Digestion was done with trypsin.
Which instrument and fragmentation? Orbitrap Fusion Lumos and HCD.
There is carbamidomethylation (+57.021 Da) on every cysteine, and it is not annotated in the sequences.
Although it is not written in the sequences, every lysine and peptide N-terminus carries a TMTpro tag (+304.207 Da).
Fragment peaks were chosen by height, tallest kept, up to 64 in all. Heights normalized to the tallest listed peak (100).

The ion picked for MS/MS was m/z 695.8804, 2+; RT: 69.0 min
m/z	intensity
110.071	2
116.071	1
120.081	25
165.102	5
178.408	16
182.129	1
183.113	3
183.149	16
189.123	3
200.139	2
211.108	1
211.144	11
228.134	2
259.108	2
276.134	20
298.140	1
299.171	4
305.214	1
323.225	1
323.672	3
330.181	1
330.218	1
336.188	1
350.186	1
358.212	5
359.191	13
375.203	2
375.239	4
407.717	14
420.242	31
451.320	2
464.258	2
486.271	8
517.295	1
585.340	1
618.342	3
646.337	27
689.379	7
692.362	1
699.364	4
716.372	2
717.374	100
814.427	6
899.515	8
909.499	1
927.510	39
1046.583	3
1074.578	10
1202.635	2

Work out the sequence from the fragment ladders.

The 2+ precursor ion, m/z 695.8804, has neutral mass 1389.746 Da.

b series from the N-terminal end, starting value H+ (1.007):
b1 420.242: +419.235 = D with the terminal +304.21
b2 517.295: +97.053 = P
b3 646.337: +129.042 = E
b4 717.374: +71.037 = A
b5 814.427: +97.053 = P
b6 927.510: +113.083 = L/I
b7 1074.578: +147.068 = F
b8 1202.635: +128.057 = Q
What is left from the last b ion to MH+ less water: 170.11 = a mass that would fit A + V, or G + L/I

Putting the steps together: DPEAPLFQ[170.11 Da]. This is not a full sequence. Read L as L or I.

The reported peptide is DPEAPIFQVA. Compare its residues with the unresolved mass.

170.11: VA, 170.106 by calculation
Calculated mass 1389.746 Da; observed 1389.746 Da.

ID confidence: very high, 99%
Fragment matches:
- 120.081: imm F
- 183.149: int PI-CO
- 189.123: y2
- 200.139: int QV-CO
- 211.144: int PI
- 228.134: int QV
- 276.134: int FQ
- 298.140: int PEA
- 299.171: y3-H2O
- 305.214: cleaved tag
- 358.212: int PIF
- 375.203: int FQV
- 420.242: b1
- 486.271: int PIFQ
- 517.295: b2
- 585.340: int PIFQV
- 618.342: a3
- 646.337: b3
- 689.379: a4
- 699.364: b4-H2O
- 717.374: b4
- 814.427: b5
- 899.515: a6
- 909.499: b6-H2O
- 927.510: b6
- 1046.583: a7
- 1074.578: b7
- 1202.635: b8